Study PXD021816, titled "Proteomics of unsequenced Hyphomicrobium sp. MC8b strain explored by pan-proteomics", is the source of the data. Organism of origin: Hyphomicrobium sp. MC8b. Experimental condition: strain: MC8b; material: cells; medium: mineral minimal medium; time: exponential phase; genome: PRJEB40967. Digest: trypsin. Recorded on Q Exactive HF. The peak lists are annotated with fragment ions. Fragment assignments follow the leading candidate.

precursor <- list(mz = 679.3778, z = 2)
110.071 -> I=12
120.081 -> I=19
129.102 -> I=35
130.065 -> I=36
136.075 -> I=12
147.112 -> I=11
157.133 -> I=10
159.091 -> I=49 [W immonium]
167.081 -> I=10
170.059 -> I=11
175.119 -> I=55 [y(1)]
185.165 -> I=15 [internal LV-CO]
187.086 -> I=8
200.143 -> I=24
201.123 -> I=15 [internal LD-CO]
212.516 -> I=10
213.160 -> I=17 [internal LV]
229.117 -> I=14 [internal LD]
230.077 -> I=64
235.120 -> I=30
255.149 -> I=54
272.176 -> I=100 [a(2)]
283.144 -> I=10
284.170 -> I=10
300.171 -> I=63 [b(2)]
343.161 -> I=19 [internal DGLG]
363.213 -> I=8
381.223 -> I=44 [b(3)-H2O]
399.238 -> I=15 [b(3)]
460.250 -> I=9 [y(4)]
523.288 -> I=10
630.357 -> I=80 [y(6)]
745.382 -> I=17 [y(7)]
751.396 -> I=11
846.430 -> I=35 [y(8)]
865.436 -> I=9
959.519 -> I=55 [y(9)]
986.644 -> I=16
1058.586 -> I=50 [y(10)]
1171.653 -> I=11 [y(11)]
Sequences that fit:
1. WLVLTDGLGLDR | 99%
Theoretical neutral mass: 1356.7402 Da; Error: +0.7 ppm; Matched intensity: 61%; Backbone bonds with an ion: 8 of 11; Residues whose order the peaks leave open: G7-L8, G9-D11